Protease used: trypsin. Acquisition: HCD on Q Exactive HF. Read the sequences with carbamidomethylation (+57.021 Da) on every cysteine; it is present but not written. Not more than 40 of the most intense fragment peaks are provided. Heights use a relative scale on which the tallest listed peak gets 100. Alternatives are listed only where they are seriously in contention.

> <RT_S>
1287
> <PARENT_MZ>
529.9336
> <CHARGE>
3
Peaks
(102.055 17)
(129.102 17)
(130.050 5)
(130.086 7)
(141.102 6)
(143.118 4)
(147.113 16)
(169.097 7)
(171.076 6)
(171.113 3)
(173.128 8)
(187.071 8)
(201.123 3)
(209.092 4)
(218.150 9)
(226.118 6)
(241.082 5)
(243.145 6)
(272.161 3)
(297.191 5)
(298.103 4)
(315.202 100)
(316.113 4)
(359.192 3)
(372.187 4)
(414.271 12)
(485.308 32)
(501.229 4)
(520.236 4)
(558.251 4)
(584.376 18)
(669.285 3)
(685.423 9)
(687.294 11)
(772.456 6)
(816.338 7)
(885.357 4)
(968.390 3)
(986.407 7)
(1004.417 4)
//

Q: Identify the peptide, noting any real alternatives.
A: NKEEGEESTVAVPAK - 0.99

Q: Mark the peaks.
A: 102.055 immonium E, 129.102 y1-18, 130.086 y1-17, 141.102 internal PA-28, 143.118 internal VA-28, 147.113 y1, 169.097 internal PA, 171.113 internal VA, 187.071 internal EG, 201.123 y2-17, 218.150 y2, 226.118 b2-17, 243.145 b2, 272.161 internal TVA, 297.191 y3-18, 298.103 internal EEG-18, 315.202 y3, 316.113 internal EEG, 359.192 internal STVA, 372.187 b3, 414.271 y4, 485.308 y5, 501.229 b4, 558.251 b5, 584.376 y6, 669.285 b6-18, 685.423 y7, 687.294 b6, 772.456 y8, 816.338 b7, 885.357 b8-18, 986.407 b9-18, 1004.417 b9